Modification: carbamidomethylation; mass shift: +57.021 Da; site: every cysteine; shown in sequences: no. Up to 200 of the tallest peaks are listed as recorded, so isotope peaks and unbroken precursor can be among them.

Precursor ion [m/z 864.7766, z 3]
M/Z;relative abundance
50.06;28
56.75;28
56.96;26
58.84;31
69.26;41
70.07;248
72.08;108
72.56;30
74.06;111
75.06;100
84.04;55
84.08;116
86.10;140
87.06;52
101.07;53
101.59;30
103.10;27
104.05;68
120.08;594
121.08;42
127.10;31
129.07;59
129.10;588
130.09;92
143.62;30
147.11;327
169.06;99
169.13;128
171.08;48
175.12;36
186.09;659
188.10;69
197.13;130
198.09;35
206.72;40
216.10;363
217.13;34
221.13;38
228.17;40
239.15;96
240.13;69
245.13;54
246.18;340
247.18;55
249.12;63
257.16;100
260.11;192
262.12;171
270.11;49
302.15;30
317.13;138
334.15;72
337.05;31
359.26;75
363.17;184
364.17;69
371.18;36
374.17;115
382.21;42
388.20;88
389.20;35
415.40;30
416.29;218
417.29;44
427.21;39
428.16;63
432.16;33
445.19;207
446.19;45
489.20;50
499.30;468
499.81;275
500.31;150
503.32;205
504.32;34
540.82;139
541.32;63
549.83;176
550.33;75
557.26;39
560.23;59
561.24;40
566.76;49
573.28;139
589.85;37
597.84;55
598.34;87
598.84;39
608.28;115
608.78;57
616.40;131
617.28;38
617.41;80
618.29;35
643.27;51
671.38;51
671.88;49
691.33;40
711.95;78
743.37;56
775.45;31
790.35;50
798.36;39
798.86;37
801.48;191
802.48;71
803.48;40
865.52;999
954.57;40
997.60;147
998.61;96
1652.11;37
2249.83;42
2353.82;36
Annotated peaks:
ion	m/z
y1	147.11
y1(2+)	74.06
y2	246.18
y3	359.26
y4	416.29
y5	503.32
y6	616.40
y8	801.48
y10	997.60
y10(2+)	499.30
y11(2+)	549.83
b2	186.09
b3	317.13
b4	445.19
b5	573.28
b10(2+)	566.76
b11(2+)	617.28
b14(2+)	798.36
y1-H2O	129.10
y1-NH3	130.09
y2-H2O	228.17
y11-H2O(2+)	540.82
y12-H2O(2+)	597.84
y12-NH3(2+)	598.34
y13-H2O(2+)	671.38
b2-NH3	169.06
b4-NH3	428.16
b11-H2O(2+)	608.28
PV-CO internal	169.13
NT-CO internal	188.10
PV internal	197.13
NT-H2O internal	198.09
NT internal	216.10
PF-CO internal	217.13
TF-CO internal	221.13
PF internal	245.13
TF internal	249.12
QK internal	257.16
QM internal	260.11
FN internal	262.12
TFN internal	363.17
PFE internal	374.17
PVGQ internal	382.21
MQK internal	388.20
PFED internal	489.20
PFEDA internal	560.23
imm(P)	70.07
imm(V)	72.08
imm(E-H2O)	84.04
imm(K-NH3)	84.08
imm(L/I)	86.10
imm(N)	87.06
imm(Q)	101.07
imm(M)	104.05
imm(F)	120.08
imm(F) iso1	121.08
y2 iso1	247.18
TFN internal iso1	364.17
MQK internal iso1	389.20
y4 iso1	417.29
b4 iso1	446.19
y10(2+) iso1	499.81
y10(2+) iso2	500.31
y5 iso1	504.32
y11-H2O(2+) iso1	541.32
y11(2+) iso1	550.33
PFEDA internal iso1	561.24
y12-NH3(2+) iso1	598.84
b11-H2O(2+) iso1	608.78
y6 iso1	617.41
y13-H2O(2+) iso1	671.88
b14(2+) iso1	798.86
y8 iso1	802.48
y8 iso2	803.48
y10 iso1	998.61
Possible sequences: {"GQMQKPFEDATFNTPVGQLSGIVK": "high"}
Modifications: none
Elemental formula: C115H182N30O36S
Calculated monoisotopic mass: 2591.3054 Da
Explained intensity: 79%
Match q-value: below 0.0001
From protein: Peptidyl-prolyl cis-trans isomerase (CNAG_01839, J9VZF4)
Protein's organism: Cryptococcus neoformans
Order not fixed by the main ion series: G1-Q2, P6-A10, F12-N13, P15-V16, G17-Q18

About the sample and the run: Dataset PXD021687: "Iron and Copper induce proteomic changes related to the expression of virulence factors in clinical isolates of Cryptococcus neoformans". The sample derives from Cryptococcus neoformans VNI. Sample details: strain: clinical isolate 2807 (VNI); material: cytoplasmic protein extract of yeast cells; medium: minimal medium. The sample was digested using trypsin. Spectrometer: Q Exactive HF.